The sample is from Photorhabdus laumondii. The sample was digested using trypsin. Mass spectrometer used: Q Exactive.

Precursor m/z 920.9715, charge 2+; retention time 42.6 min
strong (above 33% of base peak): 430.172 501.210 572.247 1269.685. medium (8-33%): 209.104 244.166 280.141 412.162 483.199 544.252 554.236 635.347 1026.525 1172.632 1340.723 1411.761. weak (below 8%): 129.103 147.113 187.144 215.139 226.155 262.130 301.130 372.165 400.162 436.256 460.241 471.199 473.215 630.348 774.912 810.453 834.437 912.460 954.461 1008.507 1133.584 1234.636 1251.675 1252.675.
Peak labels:
- 129.103: y_1-H2O
- 147.113: y_1
- 209.104: internal-HA
- 226.155: y_2-H2O
- 244.166: y_2
- 280.141: internal-HAA
- 301.130: internal-YH
- 372.165: internal-YHA
- 412.162: b_3-H2O
- 430.172: b_3
- 436.256: internal-PPLQ
- 460.241: y_4
- 473.215: a_4
- 483.199: b_4-H2O
- 501.210: b_4
- 544.252: a_5
- 554.236: b_5-H2O
- 572.247: b_5
- 630.348: y_6
- 635.347: y_12^2+
- 774.912: y_15^2+
- 834.437: y_8
- 912.460: precursor-NH3^2+
- 1172.632: y_11
- 1251.675: y_12-H2O
- 1252.675: y_12-H2O iso1
- 1269.685: y_12
- 1340.723: y_13
- 1411.761: y_14
Candidates, best first: {"EYHAAPPLQGFGISEPK": "90%"}
Modified residues: none
Monoisotopic mass: 1839.9155 Da
Share of listed intensity explained: 88%
Bonds covered: 10 of 16
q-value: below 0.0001
Protein match: Tryptophan synthase alpha chain (trpA, Q7N485)
Position in protein: 202-218
Precursor neutral mass: 1839.928 Da
Stretches of unproven order: E1-Y2, P7-Q9, G10-F11, G12-I13, S14-E15